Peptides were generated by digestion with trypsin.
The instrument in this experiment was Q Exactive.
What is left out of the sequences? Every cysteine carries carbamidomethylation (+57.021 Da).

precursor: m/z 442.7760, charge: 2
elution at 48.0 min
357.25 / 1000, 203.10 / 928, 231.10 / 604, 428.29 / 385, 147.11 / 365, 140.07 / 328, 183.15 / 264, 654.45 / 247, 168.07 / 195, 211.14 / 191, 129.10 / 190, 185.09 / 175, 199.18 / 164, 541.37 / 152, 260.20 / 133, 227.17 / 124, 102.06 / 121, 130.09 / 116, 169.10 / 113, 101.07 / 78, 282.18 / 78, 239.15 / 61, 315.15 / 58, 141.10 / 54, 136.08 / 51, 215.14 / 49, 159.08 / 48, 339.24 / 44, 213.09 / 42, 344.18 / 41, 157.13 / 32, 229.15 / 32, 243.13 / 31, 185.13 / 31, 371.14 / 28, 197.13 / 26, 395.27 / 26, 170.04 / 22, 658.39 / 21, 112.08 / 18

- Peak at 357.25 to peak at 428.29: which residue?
  Measured gap 71.04 versus residue mass 71.04: a match to alanine (A).

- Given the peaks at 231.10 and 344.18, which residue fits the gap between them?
  The gap amounts to 113.08; the matching residue is leucine or isoleucine (L/I) at residue mass 113.08.

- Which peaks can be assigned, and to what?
  102.06: imm(E) | 129.10: y1-H2O | 130.09: y1-NH3 | 141.10: internal AP-CO | 147.11: y1 | 157.13: internal LA-CO | 169.10: internal AP | 183.15: internal PL-CO | 185.13: internal LA | 199.18: internal LL-CO | 203.10: a2 | 211.14: internal PL | 213.09: b2-H2O | 215.14: internal EL-CO | 227.17: internal LL | 231.10: b2 | 243.13: internal EL | 260.20: y2 | 282.18: internal LAP | 339.24: y3-H2O | 344.18: b3 | 357.25: y3 | 395.27: internal LLAP | 428.29: y4 | 541.37: y5 | 654.45: y6

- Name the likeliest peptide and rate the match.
  TELLAPLK - 0.99

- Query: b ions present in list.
  b2 and b3.

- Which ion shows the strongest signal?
  The peak at m/z 357.25 is assigned to y3, which represents the last 3 residues (PLK), charge 1+.